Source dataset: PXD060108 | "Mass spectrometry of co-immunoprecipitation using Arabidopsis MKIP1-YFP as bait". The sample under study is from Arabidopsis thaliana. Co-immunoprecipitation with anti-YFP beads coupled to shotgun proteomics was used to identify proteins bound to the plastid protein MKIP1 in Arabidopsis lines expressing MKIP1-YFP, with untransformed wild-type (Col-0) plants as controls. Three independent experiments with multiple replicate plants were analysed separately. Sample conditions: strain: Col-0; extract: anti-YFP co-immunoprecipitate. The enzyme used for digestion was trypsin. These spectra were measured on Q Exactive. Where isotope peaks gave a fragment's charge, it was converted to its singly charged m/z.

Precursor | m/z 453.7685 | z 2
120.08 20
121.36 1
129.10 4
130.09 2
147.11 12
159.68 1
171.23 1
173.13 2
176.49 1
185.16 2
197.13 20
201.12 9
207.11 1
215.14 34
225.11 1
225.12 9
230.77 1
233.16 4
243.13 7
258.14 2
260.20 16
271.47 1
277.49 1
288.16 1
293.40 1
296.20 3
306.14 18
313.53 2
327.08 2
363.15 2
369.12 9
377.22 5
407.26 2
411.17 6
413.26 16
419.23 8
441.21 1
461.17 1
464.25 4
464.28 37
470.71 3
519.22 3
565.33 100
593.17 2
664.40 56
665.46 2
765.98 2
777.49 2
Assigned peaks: 120.08 -> Imm-F | 129.10 -> y1-H2O | 130.09 -> y1-NH3 | 147.11 -> y1 | 173.13 -> int VT-CO | 201.12 -> int VT | 215.14 -> a2 | 225.12 -> b2-H2O | 243.13 -> b2 | 258.14 -> int VTG | 260.20 -> y2 | 306.14 -> int TGF | 407.26 -> y3 | 419.23 -> int TGFL | 464.28 -> y4 | 565.33 -> y5 | 664.40 -> y6 | 777.49 -> y7
Peptide call: ELVTGFLK
Probability: 0.99
PTMs: none; Precursor error: +0.3 ppm; Bond coverage: 7 of 7; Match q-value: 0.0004; Residues the ladder does not order: none